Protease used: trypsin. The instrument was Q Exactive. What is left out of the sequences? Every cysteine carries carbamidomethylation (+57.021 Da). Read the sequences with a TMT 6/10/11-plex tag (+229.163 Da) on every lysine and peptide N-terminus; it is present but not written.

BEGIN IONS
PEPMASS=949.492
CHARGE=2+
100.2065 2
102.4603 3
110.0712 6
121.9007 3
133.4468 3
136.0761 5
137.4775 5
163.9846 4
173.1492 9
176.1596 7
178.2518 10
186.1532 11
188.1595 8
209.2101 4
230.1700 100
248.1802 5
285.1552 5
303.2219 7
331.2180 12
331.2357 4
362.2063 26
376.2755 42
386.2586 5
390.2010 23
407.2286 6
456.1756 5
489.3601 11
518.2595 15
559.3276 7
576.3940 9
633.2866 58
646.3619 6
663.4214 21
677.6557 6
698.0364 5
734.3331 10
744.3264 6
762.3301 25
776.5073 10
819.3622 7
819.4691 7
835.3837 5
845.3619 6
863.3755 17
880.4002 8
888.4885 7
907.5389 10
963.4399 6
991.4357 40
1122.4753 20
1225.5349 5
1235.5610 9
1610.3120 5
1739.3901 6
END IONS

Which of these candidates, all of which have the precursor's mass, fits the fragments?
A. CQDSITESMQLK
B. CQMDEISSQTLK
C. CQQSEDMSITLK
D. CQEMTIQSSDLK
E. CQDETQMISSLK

Which one? E, CQDETQMISSLK. Counting the matched b and y ions gives 5 for A, 4 for B, 4 for C, 4 for D and 13 for E.

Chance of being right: 99%
Assigned peaks: 376.2755 y1 | 489.3601 y2 | 576.3940 y3 | 663.4214 y4 | 776.5073 y5 | 390.2010 b1 | 518.2595 b2 | 633.2866 b3 | 762.3301 b4 | 863.3755 b5 | 991.4357 b6 | 1122.4753 b7 | 1235.5610 b8 | 845.3619 b5-H2O | 362.2063 a1 | 734.3331 a4 | 835.3837 a5 | 963.4399 a6 | 230.1700 whole tag